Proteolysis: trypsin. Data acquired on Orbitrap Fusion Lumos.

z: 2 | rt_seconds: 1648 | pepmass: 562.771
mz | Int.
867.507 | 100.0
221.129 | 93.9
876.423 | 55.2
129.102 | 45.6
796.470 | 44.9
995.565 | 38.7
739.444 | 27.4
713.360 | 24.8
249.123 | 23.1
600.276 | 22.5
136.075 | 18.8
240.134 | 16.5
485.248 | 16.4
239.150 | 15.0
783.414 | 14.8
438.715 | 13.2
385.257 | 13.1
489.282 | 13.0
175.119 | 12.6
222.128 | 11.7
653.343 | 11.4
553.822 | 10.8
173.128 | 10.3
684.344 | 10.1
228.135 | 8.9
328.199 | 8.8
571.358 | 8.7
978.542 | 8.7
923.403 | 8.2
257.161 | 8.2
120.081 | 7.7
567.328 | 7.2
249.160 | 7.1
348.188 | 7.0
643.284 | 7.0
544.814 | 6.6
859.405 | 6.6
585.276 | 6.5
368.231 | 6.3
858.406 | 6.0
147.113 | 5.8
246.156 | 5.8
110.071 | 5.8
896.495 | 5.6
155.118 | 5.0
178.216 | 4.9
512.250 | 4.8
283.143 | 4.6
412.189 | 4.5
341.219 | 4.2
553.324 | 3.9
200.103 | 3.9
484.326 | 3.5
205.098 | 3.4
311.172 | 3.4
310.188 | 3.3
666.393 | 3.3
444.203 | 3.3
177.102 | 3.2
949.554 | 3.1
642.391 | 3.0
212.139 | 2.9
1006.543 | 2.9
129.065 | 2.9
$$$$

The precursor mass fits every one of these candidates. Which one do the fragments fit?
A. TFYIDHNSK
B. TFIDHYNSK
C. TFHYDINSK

The answer is A. Tally of matched b and y ions: 10 for A, 6 for B and 6 for C.

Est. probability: 0.99
Peak annotations: {"imm. H": 110.071, "imm. F": 120.081, "y1-H2O+": 129.102, "imm. Y": 136.075, "y1+": 147.113, "a2+": 221.129, "b2+": 249.123, "y3+": 348.188, "b3+": 412.189, "y7++": 438.715, "y4+": 485.248, "y8++": 512.250, "y5+": 600.276, "y6+": 713.360, "y7-H2O+": 858.406, "y7-NH3+": 859.405, "y7+": 876.423}
Apparently also in the isolation window: KQAGPASVPLR (2+), giving y1+ 175.119, b2+ 257.161, b3+ 328.199, y3+ 385.257, y4+ 484.326, y5+ 571.358, y6+ 642.391, y7+ 739.444, y8+ 796.470, y9+ 867.507, b10+ 949.554, y10+ 995.565